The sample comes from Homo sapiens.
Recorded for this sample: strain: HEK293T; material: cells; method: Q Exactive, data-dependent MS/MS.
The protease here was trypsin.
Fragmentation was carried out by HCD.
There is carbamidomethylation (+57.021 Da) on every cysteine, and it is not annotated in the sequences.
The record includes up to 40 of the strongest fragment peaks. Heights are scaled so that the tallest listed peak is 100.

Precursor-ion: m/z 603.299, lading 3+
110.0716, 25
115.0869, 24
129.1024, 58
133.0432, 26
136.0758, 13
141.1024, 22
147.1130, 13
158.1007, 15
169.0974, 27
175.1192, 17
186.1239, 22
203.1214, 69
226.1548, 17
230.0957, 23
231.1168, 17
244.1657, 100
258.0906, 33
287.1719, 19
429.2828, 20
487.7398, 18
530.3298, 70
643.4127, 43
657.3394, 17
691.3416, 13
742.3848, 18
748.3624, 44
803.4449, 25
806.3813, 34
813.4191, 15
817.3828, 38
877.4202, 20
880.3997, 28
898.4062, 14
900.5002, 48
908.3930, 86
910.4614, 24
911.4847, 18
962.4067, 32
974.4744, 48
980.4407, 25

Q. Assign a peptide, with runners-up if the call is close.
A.
  LEREYGCPCITGKPK 99%

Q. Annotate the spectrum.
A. {"y2+": 244.17, "b7+": 908.39, "y5+": 530.33, "y1-H2O+": 129.10, "y8+": 900.50, "b6+": 748.36, "y6+": 643.41, "a7+": 880.40, "imm. C(cam)": 133.04, "y7+": 803.44, "y4+": 429.28, "int(TGK)": 287.17, "y2-H2O+": 226.15, "int(PCITGK)": 657.34, "y1+": 147.11, "b5+": 691.34, "imm. Y": 136.08}

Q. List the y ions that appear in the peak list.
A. y1, y2, y4, y5, y6, y7 and y8.

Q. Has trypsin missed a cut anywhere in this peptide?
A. 1 altogether: after R3.

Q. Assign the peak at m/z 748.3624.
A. m/z 748.3624 is due to b6+, that is, the first 6 residues (LEREYG), charge 1+.

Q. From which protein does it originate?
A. Elongation factor G, mitochondrial (GFM1, Q96RP9), residues 508 to 522.